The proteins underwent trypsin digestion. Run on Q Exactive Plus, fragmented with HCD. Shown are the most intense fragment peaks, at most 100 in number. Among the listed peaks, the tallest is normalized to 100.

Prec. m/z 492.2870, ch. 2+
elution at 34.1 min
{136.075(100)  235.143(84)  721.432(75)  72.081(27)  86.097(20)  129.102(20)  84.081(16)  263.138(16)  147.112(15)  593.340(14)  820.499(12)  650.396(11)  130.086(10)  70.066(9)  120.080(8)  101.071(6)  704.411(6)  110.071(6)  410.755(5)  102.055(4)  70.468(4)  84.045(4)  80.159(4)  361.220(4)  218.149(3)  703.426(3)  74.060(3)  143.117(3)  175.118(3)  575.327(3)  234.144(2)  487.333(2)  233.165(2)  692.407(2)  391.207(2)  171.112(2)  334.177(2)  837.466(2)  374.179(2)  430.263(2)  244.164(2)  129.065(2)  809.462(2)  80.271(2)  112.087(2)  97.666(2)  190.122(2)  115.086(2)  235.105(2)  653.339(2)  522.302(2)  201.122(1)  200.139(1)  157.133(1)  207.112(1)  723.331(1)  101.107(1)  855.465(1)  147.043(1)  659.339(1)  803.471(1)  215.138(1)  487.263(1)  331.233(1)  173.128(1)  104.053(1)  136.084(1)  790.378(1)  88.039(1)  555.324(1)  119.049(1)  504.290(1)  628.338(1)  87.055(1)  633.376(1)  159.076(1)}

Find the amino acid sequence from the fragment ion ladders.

The neutral mass of the precursor (m/z 492.2870, 2+) is 982.559 Da.

For the y series, read from the C-terminus and start from water plus a proton (19.018):
y1 147.112: +128.094 = K
y2 218.149: +71.037 = A
y3 331.233: +113.084 = L/I
y4 487.333: +156.100 = R
y5 650.396: +163.063 = Y
y6 721.432: +71.036 = A
y7 820.499: +99.067 = V
The whole peptide (MH+) lies 163.07 above the last y ion, matching Y

b ions in order from the N-terminus, measured from a proton (1.007):
b2 263.138: +262.131 = a gap that fits V + Y (order open)
b3 334.177: +71.039 = A
b5 653.339: +319.162 = a gap that fits R + Y (order open)
b7 837.466: +184.127 = a gap that fits A + L/I (order open)
The gap from the last b ion to the whole peptide (MH+, less water) is 128.09, which corresponds to K

Peptide: YVAYRLAK | calculated mass: 982.560 Da. The masses do not tell L from I, so that choice is not read from the ladders.

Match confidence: 0.99
Interpreted peaks: 147.11 = y1 | 218.15 = y2 | 331.23 = y3 | 487.33 = y4 | 650.40 = y5 | 721.43 = y6 | 361.22 = y6²⁺ | 820.50 = y7 | 410.76 = y7²⁺ | 263.14 = b2 | 334.18 = b3 | 653.34 = b5 | 837.47 = b7 | 129.10 = y1-H2O | 130.09 = y1-NH3 | 200.14 = y2-H2O | 201.12 = y2-NH3 | 633.38 = y5-NH3 | 704.41 = y6-NH3 | 803.47 = y7-NH3 | 235.14 = a2 | 809.46 = a7 | 143.12 = int VA-CO | 171.11 = int VA | 207.11 = int AY-CO | 235.11 = int AY | 391.21 = int AYR | 504.29 = int AYRL | 72.08 = immonium V | 84.08 = immonium K-NH3 | 86.10 = immonium L/I | 101.11 = immonium K | 112.09 = immonium R-NH3 | 136.08 = immonium Y